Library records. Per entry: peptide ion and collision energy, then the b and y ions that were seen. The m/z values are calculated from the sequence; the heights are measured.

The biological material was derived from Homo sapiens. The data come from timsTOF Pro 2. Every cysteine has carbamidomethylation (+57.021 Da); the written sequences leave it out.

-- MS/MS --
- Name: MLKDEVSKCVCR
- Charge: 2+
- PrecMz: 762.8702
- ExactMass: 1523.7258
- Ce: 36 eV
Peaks
335.15/15% "y2"
373.23/100% "b3"
434.22/89% "y3"
488.25/56% "b4"
594.25/63% "y4"
617.30/80% "b5"
716.36/14% "b6"
722.34/66% "y5"
809.38/37% "y6"
908.44/31% "y7"
1037.49/14% "y8"
1091.52/14% "b9"
1152.51/61% "y9"
1190.59/37% "b10"
1280.61/72% "y10"

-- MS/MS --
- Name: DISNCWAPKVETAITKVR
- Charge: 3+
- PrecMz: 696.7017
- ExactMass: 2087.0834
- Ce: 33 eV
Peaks
229.12/19% "b2"
274.19/19% "y2"
308.71/27% "y5(2+)"
316.15/17% "b3"
402.28/30% "y3"
430.19/37% "b4"
459.27/19% "y8(2+)"
503.33/39% "y4"
572.86/36% "y10(2+)"
590.22/21% "b5"
616.41/28% "y5"
621.38/56% "y11(2+)"
656.90/100% "y12(2+)"
687.45/19% "y6"
749.94/29% "y13(2+)"
788.50/15% "y7"
793.39/16% "b14(2+)"
829.96/8% "y14(2+)"
843.91/41% "b15(2+)"
847.34/8% "b7"
886.98/60% "y15(2+)"
917.54/30% "y8"
930.49/73% "y16(2+)"
1016.61/37% "y9"
1241.76/39% "y11"
1312.79/18% "y12"
1498.87/16% "y13"

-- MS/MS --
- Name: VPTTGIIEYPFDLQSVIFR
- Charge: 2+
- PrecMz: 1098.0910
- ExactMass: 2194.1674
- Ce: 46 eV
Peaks
399.22/70% "b4"
435.27/100% "y3"
456.25/66% "b5"
534.34/64% "y4"
569.33/97% "b6"
682.41/39% "b7"
749.43/15% "y6"
811.46/40% "b8"
862.51/82% "y7"
974.52/75% "b9"
1221.66/58% "y10"
1333.67/15% "b12"
1384.73/64% "y11"
1513.77/15% "y12"
1626.85/15% "y13"

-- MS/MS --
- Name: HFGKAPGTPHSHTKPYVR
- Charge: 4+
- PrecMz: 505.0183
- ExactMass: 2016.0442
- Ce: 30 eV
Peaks
271.15/15% "b5(2+)"
274.19/24% "y2"
285.13/35% "b2"
342.16/12% "b3"
437.25/30% "y3"
470.25/38% "b4"
494.27/31% "y8(2+)"
534.30/100% "y4"
541.29/48% "b5"
559.28/13% "b11(2+)"
562.80/24% "y9(2+)"
662.40/26% "y5"
690.36/15% "y12(2+)"
763.45/26% "y6"
900.51/18% "y7"
987.54/20% "y8"
1124.60/21% "y9"
1221.65/26% "y10"